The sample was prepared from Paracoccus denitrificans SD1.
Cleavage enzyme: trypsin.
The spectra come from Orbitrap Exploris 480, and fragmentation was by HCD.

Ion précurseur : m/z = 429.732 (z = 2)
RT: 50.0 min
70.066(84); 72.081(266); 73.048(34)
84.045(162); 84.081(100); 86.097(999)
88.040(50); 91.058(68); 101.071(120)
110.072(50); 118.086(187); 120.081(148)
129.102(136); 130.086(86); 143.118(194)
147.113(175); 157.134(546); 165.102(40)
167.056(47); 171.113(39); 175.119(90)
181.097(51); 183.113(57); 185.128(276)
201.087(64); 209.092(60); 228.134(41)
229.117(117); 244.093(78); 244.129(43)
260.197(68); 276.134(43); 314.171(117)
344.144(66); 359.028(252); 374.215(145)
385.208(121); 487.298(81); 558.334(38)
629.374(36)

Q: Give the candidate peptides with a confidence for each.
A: AIEALDQV [0.95]

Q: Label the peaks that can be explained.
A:
m/z 72.08: immonium V
m/z 84.05: immonium E-H2O
m/z 86.10: immonium L/I
m/z 88.04: immonium D
m/z 101.07: immonium Q
m/z 118.09: y1
m/z 157.13: a2
m/z 185.13: b2
m/z 201.09: int. EA
m/z 228.13: y2-H2O
m/z 229.12: y2-NH3
m/z 244.09: int. DQ
m/z 314.17: b3
m/z 344.14: y3-NH3
m/z 385.21: b4

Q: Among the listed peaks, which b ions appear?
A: b2, b3 and b4.

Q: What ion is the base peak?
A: That's immonium L/I at m/z 86.097, in other words the immonium ion of leucine or isoleucine.

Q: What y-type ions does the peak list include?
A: y1.

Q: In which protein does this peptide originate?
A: Trigger factor (tig, A1B0F4), residues 437 to 444.